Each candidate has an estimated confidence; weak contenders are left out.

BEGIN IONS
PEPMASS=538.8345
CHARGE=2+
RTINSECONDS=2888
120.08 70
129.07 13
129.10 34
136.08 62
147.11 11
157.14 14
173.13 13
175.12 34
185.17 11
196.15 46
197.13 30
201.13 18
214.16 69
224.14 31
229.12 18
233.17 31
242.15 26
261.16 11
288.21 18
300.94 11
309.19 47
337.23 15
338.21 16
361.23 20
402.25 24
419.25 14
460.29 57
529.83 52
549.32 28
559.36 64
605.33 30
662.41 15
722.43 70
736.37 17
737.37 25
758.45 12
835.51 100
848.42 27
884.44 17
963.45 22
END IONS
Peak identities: y1 +R at 175.12 | y3 +VS at 361.23 | y4 +V at 460.29 | y5 +V at 559.36 | y6 +Y at 722.43 | y7 +L at 835.51 | b2 +QI at 242.15 | b2-H2O at 224.14 | b3-H2O at 337.23 | b3-NH3 at 338.21 | a2 at 214.16 | prec-H2O^2 at 529.83 | Imm-Y at 136.08
Putative peptide: QILYVVVSR
Reliability: 0.99
Mods: none | Molecular formula: C50H85N13O13 | Theoretical neutral mass: 1075.6390 Da | Precursor mass error: +14.4 ppm | Explained intensity: 50% | Backbone bonds with an ion: 6 of 8 | Protein match: Efflux transporter (yxkD, A0A1D2KND6) | Location: 234-242 | Protein's organism: Brochothrix thermosphacta

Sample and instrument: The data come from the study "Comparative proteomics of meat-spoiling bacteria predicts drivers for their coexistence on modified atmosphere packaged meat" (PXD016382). Experimental condition: material: bacterial cells; medium: meat simulation medium; time: exponential growth phase. The proteins underwent trypsin digestion. Instrument: Q Exactive HF-X; fragmentation: HCD.